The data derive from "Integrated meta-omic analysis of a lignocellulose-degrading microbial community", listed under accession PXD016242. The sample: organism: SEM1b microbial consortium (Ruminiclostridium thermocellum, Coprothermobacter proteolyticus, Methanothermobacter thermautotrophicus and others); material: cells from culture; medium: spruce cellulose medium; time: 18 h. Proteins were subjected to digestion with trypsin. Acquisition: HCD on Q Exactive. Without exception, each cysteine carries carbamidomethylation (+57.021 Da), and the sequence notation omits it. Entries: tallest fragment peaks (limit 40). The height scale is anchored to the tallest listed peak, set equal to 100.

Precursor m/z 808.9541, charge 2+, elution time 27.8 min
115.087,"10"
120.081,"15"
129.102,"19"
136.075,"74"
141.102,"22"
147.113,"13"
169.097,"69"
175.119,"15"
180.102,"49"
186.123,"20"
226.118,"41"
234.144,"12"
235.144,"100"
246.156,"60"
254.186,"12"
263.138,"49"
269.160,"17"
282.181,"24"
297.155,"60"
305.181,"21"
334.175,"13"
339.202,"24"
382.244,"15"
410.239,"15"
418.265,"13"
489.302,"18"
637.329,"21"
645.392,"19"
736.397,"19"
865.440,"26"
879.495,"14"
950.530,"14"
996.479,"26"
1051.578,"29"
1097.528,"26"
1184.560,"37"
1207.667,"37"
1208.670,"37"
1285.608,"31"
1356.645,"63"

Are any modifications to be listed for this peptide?
No, there is none to report.

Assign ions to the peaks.
y1-H2O 129.102 | Y immonium 136.075 | y1 147.113 | b3 226.118 | y2 234.144 | a4 269.160 | internal PAI 282.181 | b4 297.155 | y3 305.181 | internal PAIG 339.202 | a5 382.244 | b5 410.239 | y4 418.265 | y5 489.302 | y7 645.392 | y9 879.495 | y10 950.530 | y11 1051.578 | y13 1207.667 | y13 13C 1208.670

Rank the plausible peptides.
{"GAPAIGVTAAYGVAIASK": "confident, 99%"}

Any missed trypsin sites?
No site was missed.

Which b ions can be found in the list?
b3, b4 and b5.

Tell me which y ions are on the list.
y1, y2, y3, y4, y5, y7, y9, y10, y11 and y13.